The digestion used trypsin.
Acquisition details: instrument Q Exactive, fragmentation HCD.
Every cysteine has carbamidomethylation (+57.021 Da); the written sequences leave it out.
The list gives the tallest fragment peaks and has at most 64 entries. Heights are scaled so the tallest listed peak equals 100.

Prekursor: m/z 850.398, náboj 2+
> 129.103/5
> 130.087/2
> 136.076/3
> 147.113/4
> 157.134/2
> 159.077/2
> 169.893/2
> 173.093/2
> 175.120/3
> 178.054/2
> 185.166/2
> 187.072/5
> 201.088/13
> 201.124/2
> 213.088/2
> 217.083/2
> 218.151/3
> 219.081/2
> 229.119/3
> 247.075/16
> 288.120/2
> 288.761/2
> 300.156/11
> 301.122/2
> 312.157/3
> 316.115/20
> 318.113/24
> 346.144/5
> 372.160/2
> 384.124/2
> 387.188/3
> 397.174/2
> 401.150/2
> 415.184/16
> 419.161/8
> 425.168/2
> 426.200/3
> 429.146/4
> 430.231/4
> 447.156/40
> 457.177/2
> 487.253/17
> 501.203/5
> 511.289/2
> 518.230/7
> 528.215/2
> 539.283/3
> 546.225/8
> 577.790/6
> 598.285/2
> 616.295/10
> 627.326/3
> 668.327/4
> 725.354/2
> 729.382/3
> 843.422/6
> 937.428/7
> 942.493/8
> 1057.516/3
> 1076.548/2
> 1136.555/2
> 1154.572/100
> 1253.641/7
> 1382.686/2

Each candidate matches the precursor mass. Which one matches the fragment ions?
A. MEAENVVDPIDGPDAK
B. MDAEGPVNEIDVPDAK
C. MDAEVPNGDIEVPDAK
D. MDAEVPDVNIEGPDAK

Candidate D, MDAEVPDVNIEGPDAK. Matched ions (b and y): 4 for A, 9 for B, 13 for C and 18 for D.

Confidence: near certain, 99%
Fragment assignments:
147.113,y1
218.151,y2
430.231,y4
487.253,y5
616.295,y6
729.382,y7
843.422,y8
942.493,y9
1057.516,y10
1154.572,y11
577.790,y11^2+
1253.641,y12
627.326,y12^2+
1382.686,y13
247.075,b2
318.113,b3
447.156,b4
546.225,b5
129.103,y1-H2O
130.087,y1-NH3
201.124,y2-NH3
598.285,y6-H2O
1136.555,y11-H2O
429.146,b4-H2O
528.215,b5-H2O
219.081,a2
419.161,a4
518.230,a5
159.077,int. DA-CO
173.093,int. AE-CO
187.072,int. DA
201.088,int. AE
213.088,int. PD
229.119,int. EV
300.156,int. AEV
312.157,int. VPD
316.115,int. DAE
415.184,int. DAEV
426.200,int. PDVN
539.283,int. PDVNI
668.327,int. PDVNIE